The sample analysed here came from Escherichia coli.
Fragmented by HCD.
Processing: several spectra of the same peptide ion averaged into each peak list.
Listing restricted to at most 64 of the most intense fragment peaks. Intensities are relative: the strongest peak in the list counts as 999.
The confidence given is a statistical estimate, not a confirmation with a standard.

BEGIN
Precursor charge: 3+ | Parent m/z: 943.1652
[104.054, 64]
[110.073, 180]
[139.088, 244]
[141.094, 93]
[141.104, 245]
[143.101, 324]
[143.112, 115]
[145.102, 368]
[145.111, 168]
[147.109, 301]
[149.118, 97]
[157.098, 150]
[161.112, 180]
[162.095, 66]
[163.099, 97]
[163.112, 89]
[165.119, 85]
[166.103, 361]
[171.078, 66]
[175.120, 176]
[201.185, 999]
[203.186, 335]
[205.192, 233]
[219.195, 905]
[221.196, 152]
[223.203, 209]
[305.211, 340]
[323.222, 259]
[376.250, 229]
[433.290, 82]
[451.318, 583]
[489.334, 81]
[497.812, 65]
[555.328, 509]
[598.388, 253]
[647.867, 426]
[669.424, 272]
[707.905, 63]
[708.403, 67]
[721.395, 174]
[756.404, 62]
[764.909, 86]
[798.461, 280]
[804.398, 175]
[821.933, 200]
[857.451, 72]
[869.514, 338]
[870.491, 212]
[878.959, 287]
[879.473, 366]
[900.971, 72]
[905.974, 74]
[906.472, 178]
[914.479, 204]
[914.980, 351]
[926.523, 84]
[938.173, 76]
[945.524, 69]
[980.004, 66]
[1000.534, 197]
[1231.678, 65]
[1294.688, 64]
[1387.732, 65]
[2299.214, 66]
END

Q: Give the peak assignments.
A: y1 451.318 | y2 598.388 | y3 669.424 | y4 798.461 | y5 869.514 | y6 1000.534 | b2++ 433.290 | b3++ 497.812 | b4++ 555.328 | b6 1294.688 | b6++ 647.867 | b7++ 721.395 | b8++ 764.909 | b9++ 821.933 | b10++ 878.959 | b11++ 914.479 | b12++ 980.004 | b8-NH3++ 756.404 | b11-NH3++ 905.974 | immonium M 104.054 | tag ion 305.211 | b10++ M+1 879.473 | b11++ M+1 914.980

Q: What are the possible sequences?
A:
  [iTRAQ8plex]-K[iTRAQ8plex]QEDANFSNNAMAEAFK[iTRAQ8plex] [99%]

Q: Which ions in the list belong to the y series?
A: y1, y2, y3, y4, y5 and y6.

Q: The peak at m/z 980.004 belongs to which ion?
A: The peak at m/z 980.004 is the ion b12++, which here means the first 12 residues (KQEDANFSNNAM), charge 2+.

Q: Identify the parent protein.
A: Small ribosomal subunit protein bS1 (rpsA, P0AG67), residues 536 to 552.